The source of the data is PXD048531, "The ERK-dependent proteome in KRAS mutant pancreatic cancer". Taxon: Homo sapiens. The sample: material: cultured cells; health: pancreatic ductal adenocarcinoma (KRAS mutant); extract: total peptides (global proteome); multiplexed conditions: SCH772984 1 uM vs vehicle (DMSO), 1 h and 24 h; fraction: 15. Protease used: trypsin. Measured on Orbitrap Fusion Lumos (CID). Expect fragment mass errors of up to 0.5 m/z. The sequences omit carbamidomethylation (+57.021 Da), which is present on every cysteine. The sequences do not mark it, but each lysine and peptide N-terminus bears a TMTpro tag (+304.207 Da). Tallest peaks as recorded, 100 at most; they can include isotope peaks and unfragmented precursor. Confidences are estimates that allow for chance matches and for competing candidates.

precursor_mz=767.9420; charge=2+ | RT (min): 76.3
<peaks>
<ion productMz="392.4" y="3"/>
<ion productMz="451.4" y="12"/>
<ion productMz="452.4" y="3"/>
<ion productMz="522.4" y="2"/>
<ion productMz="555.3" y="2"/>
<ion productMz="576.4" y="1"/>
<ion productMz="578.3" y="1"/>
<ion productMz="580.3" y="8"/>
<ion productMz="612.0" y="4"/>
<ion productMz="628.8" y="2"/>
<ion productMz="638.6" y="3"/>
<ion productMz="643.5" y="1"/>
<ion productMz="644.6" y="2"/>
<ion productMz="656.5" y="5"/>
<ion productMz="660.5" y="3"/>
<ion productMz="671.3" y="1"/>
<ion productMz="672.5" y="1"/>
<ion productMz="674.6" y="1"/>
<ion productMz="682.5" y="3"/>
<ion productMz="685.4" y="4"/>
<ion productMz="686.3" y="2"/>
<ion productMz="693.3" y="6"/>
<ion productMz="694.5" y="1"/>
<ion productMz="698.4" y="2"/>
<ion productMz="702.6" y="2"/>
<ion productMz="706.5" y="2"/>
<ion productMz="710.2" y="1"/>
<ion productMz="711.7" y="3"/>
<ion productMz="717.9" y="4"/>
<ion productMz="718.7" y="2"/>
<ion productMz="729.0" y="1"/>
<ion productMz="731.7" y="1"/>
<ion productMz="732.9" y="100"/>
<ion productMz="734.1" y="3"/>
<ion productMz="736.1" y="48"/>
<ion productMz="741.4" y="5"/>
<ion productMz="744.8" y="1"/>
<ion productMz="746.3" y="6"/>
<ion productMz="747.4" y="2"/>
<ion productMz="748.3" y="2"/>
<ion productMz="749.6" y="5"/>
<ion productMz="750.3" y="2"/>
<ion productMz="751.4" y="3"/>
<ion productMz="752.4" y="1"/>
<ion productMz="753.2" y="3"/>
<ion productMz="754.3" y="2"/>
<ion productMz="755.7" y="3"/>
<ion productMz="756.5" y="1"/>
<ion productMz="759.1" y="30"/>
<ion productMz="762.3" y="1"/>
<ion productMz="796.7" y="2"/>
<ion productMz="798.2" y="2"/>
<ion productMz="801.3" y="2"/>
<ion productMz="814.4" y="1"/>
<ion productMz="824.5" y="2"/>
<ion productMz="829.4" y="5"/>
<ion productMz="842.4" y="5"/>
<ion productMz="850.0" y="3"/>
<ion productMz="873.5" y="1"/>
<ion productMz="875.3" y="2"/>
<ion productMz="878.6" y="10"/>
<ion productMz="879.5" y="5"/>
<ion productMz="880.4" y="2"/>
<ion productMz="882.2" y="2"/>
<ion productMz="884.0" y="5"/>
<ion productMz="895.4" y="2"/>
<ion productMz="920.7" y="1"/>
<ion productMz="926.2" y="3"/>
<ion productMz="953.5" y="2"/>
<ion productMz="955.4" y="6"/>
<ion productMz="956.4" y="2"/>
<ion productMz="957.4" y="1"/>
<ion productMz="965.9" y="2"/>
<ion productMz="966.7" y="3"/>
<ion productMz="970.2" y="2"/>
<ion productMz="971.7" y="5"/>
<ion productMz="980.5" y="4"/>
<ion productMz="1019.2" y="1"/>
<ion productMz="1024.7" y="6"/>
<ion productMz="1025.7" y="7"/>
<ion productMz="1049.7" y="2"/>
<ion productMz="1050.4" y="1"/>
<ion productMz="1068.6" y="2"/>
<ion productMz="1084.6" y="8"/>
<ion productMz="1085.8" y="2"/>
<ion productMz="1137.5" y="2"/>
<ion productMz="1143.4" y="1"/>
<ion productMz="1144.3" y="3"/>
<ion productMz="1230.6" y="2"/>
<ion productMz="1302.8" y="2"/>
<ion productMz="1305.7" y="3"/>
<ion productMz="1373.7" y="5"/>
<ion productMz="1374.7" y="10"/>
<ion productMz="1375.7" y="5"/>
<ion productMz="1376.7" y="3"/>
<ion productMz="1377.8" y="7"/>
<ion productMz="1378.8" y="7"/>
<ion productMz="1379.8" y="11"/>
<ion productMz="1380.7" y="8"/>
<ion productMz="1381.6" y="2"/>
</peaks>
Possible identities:
1. SYTWLEK (confident, 99%)
Calculated mass: 1533.8688 Da
Intensity explained: 20%
Bond coverage: 6 of 6
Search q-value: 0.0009
Protein match: Distal membrane-arm assembly complex protein 2 (DMAC2, Q9NW81)
Position in protein: 73-79
Species: Homo sapiens
Order taken from the database: none
Fragment matches: 392.4 is b(1); 451.4 is y(1); 452.4 is y(1) 13C; 555.3 is b(2); 580.3 is y(2); 656.5 is b(3); 693.3 is y(3); 694.5 is y(3) 13C; 759.1 is parent-H2O++; 842.4 is b(4); 955.4 is b(5); 956.4 is b(5) 13C; 980.5 is y(5); 1084.6 is b(6); 1085.8 is b(6) 13C